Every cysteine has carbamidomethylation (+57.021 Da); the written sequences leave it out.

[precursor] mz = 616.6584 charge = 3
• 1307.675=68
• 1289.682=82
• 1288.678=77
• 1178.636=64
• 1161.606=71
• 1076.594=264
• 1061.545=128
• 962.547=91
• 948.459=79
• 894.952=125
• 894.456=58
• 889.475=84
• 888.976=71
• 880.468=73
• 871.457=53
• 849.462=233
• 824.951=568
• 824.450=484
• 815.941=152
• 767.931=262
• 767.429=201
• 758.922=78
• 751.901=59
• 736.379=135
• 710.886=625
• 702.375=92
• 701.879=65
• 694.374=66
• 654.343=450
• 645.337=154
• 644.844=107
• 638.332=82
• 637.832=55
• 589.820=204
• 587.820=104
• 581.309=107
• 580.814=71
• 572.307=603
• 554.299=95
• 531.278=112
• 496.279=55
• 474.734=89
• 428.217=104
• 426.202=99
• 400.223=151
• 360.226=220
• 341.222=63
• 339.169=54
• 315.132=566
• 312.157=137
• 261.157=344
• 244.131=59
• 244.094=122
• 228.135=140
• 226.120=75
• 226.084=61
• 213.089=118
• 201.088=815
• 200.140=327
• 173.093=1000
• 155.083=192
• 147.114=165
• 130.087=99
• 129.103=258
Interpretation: AENLLEALREHPDVNK (prob. 99%)
Modified residues: none
Formula: C79H130N24O27
Calculated monoisotopic mass: 1846.9537 Da
Intensity explained: 79%
Bonds covered: 11 of 15
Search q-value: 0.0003
Fragment assignments: 147.114 = y1; 261.157 = y2; 360.226 = y3; 572.307 = y5; 554.299 = y9^2; 1178.636 = y10; 589.820 = y10^2; 1307.675 = y11; 654.343 = y11^2; 710.886 = y12^2; 767.429 = y13^2; 824.450 = y14^2; 888.976 = y15^2; 201.088 = b2; 315.132 = b3; 428.217 = b4; 129.103 = y1-18; 130.087 = y1-17; 244.131 = y2-17; 1161.606 = y10-17; 580.814 = y10-18^2; 581.309 = y10-17^2; 645.337 = y11-18^2; 701.879 = y12-18^2; 702.375 = y12-17^2; 815.941 = y14-17^2; 173.093 = a2; 400.223 = a4; 200.140 = internal NL-28; 213.089 = internal PD; 226.084 = internal EN-18; 228.135 = internal NL; 244.094 = internal EN; 312.157 = internal PDV; 341.222 = internal NLL; 426.202 = internal PDVN; 767.931 = y13^2 isotope; 824.951 = y14^2 isotope; 889.475 = y15^2 isotope

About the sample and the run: Protein digestion was performed with trypsin. Fragmentation: HCD; instrument: Orbitrap Exploris 480.